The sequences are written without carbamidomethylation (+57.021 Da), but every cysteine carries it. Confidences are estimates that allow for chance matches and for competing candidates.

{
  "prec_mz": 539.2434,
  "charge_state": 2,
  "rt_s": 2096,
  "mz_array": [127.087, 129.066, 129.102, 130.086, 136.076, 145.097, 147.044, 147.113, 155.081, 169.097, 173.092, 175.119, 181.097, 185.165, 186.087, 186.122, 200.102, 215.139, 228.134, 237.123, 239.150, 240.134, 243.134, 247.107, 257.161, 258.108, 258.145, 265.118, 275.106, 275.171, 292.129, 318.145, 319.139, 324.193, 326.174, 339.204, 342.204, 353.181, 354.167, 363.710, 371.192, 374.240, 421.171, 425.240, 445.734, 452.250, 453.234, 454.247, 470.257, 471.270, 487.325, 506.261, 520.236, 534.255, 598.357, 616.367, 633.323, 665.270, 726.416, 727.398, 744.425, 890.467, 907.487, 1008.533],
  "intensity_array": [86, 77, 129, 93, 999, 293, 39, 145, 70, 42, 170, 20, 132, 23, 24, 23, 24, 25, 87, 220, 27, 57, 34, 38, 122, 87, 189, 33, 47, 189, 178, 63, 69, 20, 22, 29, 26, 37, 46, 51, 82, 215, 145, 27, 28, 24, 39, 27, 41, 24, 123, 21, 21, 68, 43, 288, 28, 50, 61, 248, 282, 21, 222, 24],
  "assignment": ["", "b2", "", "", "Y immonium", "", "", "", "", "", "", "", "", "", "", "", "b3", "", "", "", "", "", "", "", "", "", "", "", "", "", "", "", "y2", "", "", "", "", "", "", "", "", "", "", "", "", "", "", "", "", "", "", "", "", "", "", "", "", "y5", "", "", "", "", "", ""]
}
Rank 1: AGANVSQMHY
Estimated probability: 0.40
Runners-up: another sequence or form, 0.60
Measured neutral mass: 1076.472 Da

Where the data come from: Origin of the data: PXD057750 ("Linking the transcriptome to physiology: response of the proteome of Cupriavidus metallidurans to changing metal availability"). Organism of origin: Cupriavidus metallidurans CH34. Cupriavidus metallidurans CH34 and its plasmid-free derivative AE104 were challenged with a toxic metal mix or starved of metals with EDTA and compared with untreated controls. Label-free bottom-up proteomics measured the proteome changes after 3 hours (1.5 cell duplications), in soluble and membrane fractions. Sample conditions: medium: Tris-buffered mineral salt medium with sodium gluconate. For digestion, trypsin was used. For these measurements the instrument was Orbitrap Exploris 480 and fragmentation was done by HCD.